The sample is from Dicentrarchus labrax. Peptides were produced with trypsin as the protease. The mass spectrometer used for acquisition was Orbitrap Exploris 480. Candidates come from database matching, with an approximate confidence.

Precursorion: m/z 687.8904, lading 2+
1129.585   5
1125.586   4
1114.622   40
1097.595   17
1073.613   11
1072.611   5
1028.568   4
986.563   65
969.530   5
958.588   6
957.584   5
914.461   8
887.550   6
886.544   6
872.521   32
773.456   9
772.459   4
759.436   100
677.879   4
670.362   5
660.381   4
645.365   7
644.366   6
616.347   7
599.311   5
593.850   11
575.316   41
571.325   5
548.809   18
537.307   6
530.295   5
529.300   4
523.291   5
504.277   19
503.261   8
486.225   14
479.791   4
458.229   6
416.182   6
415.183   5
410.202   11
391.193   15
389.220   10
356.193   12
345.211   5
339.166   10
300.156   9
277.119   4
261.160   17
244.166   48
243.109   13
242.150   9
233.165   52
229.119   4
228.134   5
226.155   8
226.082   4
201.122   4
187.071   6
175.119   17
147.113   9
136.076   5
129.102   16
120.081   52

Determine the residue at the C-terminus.
It is arginine (R).

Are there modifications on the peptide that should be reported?
No, there is none to report.

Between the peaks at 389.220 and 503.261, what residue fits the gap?
It works out to 114.041, which fits asparagine (N) (residue mass 114.043).

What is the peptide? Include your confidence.
FLQNLALALSER
Confidence: 99%

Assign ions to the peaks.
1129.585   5 unknown
1125.586   4 unknown
1114.622   40 y10+
1097.595   17 y10-NH3+
1073.613   11 unknown
1072.611   5 unknown
1028.568   4 unknown
986.563   65 y9+
969.530   5 y9-NH3+
958.588   6 unknown
957.584   5 unknown
914.461   8 unknown
887.550   6 unknown
886.544   6 unknown
872.521   32 y8+
773.456   9 unknown
772.459   4 unknown
759.436   100 y7+
677.879   4 unknown
670.362   5 b6-NH3+
660.381   4 unknown
645.365   7 unknown
644.366   6 unknown
616.347   7 b5+
599.311   5 unknown
593.850   11 unknown
575.316   41 y5+
571.325   5 unknown
548.809   18 y10-H2O++
537.307   6 unknown
530.295   5 unknown
529.300   4 unknown
523.291   5 unknown
504.277   19 y4+
503.261   8 b4+
486.225   14 unknown
479.791   4 unknown
458.229   6 unknown
416.182   6 unknown
415.183   5 unknown
410.202   11 unknown
391.193   15 y3+
389.220   10 b3+
356.193   12 int(LQN)
345.211   5 unknown
339.166   10 unknown
300.156   9 unknown
277.119   4 unknown
261.160   17 b2+
244.166   48 unknown
243.109   13 int(QN)
242.150   9 int(LQ)
233.165   52 a2+
229.119   4 unknown
228.134   5 int(NL)
226.155   8 unknown
226.082   4 unknown
201.122   4 int(LS)
187.071   6 unknown
175.119   17 y1+
147.113   9 unknown
136.076   5 unknown
129.102   16 unknown
120.081   52 Imm-F

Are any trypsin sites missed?
No, none.